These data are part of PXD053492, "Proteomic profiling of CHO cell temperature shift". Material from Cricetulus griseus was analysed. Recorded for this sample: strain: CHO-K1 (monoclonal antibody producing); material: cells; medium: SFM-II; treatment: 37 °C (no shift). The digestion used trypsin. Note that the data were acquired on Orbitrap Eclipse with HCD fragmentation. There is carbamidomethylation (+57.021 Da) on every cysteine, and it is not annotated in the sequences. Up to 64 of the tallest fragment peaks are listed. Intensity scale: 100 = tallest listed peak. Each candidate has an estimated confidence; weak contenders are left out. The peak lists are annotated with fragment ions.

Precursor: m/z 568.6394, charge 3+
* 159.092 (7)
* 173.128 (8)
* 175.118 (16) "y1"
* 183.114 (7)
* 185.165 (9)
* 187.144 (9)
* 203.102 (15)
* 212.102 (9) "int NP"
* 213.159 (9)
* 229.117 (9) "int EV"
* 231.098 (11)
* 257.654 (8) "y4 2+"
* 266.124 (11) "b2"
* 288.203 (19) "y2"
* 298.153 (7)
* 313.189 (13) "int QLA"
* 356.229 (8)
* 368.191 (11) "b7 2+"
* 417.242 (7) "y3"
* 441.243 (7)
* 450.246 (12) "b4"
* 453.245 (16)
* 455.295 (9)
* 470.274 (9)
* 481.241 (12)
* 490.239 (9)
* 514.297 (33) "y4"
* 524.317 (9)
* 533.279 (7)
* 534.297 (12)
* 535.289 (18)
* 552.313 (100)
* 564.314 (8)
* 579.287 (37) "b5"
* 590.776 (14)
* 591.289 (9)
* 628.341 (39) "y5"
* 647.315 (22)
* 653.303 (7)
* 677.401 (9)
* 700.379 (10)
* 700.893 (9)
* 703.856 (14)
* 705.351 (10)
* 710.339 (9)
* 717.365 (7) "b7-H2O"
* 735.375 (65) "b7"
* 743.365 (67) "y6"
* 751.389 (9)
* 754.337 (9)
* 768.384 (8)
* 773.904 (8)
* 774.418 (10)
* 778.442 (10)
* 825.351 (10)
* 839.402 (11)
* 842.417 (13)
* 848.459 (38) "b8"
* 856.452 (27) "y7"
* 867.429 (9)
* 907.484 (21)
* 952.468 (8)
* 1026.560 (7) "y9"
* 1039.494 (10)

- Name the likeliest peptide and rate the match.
  - HQLAEVGLLDNPELR, 0.99

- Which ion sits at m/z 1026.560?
  The peak at m/z 1026.560 comes from y9, that is, the last 9 residues (GLLDNPELR), charge 1+.

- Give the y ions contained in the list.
  y1, y2, y3, y4, y5, y6, y7 and y9.